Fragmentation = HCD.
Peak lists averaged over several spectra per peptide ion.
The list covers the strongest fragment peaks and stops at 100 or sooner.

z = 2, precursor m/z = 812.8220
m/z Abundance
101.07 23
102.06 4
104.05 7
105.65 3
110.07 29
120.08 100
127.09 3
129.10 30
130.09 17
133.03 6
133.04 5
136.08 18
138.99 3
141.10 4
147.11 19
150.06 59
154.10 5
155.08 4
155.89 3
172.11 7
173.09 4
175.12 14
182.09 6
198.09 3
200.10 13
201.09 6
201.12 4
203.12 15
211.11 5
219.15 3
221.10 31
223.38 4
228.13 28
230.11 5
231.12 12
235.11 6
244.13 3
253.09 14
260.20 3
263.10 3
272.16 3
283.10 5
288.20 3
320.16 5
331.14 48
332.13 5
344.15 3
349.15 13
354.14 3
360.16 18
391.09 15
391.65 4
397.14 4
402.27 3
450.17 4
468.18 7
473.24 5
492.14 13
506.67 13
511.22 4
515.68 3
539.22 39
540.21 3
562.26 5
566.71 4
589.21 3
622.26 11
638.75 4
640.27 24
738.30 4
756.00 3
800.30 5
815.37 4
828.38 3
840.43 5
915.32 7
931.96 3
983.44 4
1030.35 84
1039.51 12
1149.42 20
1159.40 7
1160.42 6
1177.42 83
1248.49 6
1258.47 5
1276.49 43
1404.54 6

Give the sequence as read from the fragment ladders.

Neutral mass 1623.629 Da (precursor m/z 812.8220, 2+).

Here is the y series, read from the C-terminus and starting from water plus a proton (19.018):
y1 150.06: +131.04 = M
y2 221.10: +71.04 = A
y3 349.15: +128.05 = Q
From the last y ion to the intact peptide (MH+): 1275.49 = a stretch that the mass alone does not identify

b series, read from the N-terminus, starting from a proton (1.007):
b2 253.09: +252.08 = a gap consistent with D + H
b4 397.14: +144.05 = a gap consistent with G + S
b5 468.18: +71.04 = A
b6 539.22: +71.04 = A
b7 640.27: +101.05 = T
b? 800.30: +160.03 = a gap consistent with C + G
b? 915.32: +115.02 = D
b? 1030.35: +115.03 = D
b? 1177.42: +147.07 = F
b? 1276.49: +99.07 = V
b? 1404.54: +128.05 = Q
What remains between the final b ion and the whole peptide (MH+, less water)? 202.09 = a gap consistent with A + M, or C + V, or T + T

The steps fix [gap 252.08][gap 144.05]AAT[gap 160.03]DDFVQAM, where a mass stands for residues that they leave open.

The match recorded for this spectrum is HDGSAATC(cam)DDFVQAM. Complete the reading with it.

252.08 = HD (calculated 252.086)
144.05 = GS (calculated 144.053)
160.03 = C(cam) (calculated 160.031)
Its calculated mass is 1623.629 Da, and the precursor gives 1623.629.

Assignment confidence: almost certain, 99%
Peak identities: y1 at 150.06, y2 at 221.10, y3 at 349.15, b2 at 253.09, b4 at 397.14, b5 at 468.18, b6 at 539.22, b7 at 640.27, b8 at 800.30, b9 at 915.32, b10 at 1030.35, b10^2 at 515.68, b11 at 1177.42, b11^2 at 589.21, b12 at 1276.49, b12^2 at 638.75, b13 at 1404.54, b14^2 at 738.30, y3-H2O at 331.14, y3-NH3 at 332.13, b5-H2O at 450.17, b7-H2O at 622.26, b8-H2O^2 at 391.65, b10-H2O^2 at 506.67, b11-H2O at 1159.40, b12-H2O at 1258.47, a6 at 511.22, a11 at 1149.42, a12 at 1248.49, internal AT-H2O at 155.08, internal QA-CO at 172.11, internal AT at 173.09, internal QA at 200.10, internal VQ at 228.13, internal SAA at 230.11, internal DF-CO at 235.11, internal AAT at 244.13, internal DF at 263.10, internal C(cam)DD at 391.09, internal TC(cam)DD at 492.14, Imm-Q at 101.07, Imm-M at 104.05, Imm-H at 110.07, Imm-F at 120.08, Imm-C(cam) at 133.04, b11-H2O 13C at 1160.42